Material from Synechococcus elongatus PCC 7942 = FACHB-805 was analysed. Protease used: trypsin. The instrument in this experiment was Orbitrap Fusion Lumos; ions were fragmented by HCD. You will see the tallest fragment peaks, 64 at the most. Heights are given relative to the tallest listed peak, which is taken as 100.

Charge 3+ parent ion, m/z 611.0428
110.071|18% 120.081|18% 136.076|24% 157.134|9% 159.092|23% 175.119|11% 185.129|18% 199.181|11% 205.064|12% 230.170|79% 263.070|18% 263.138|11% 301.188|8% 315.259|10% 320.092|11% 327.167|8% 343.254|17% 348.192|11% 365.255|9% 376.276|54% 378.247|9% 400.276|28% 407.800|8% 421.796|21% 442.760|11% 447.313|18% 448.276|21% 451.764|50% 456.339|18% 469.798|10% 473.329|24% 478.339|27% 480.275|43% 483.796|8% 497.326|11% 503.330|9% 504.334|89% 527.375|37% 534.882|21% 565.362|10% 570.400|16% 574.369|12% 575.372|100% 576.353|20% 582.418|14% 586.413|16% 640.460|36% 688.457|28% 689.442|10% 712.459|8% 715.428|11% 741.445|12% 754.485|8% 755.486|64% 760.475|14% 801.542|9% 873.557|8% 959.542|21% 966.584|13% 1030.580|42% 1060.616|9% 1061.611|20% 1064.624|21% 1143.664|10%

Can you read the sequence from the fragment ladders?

Neutral mass 1830.107 Da (precursor m/z 611.0428, 3+).

y series, C-terminal residue first, counted from water plus a proton (19.018):
y1 376.276: +357.258 = K(+229.16)
y2 447.313: +71.037 = A
y3 504.334: +57.021 = G
y4 575.372: +71.038 = A
y5 688.457: +113.085 = L/I
y6 801.542: +113.085 = L/I
Difference between MH+ and the last y ion: 1029.57 = an unread stretch

b-ion series, N-terminus onward, starting at 1.007 (a proton):
b1 343.254: +342.247 = L/I with the terminal +229.16
b2 456.339: +113.085 = L/I
b3 527.375: +71.036 = A
b4 640.460: +113.085 = L/I
b5 755.486: +115.026 = D
b7 959.542: +204.056 = a gap that could be G + M(+15.99)
b8 1030.580: +71.038 = A
b9 1143.664: +113.084 = L/I

Together the steps give (+229.16)-LLALD{204.056}ALLAGAK(+229.16), with each open stretch written as its mass. Each L may be isoleucine.

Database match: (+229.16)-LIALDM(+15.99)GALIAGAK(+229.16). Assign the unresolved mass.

- M(+15.99)G: calculated 204.057, observed 204.056
Total: 1830.105 Da calculated, 1830.107 Da from the precursor.

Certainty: almost certain, 99%
Fragment ions: intact tag 230.170, a1 315.259, int(DM(+15.99)G) 320.092, b1 343.254, y1 376.276, y2 447.313, b2 456.339, y3 504.334, b3 527.375, y4 575.372, b4 640.460, y5 688.457, b5 755.486, y6 801.542, b7 959.542, b8-CH4SO 966.584, b8 1030.580, b9 1143.664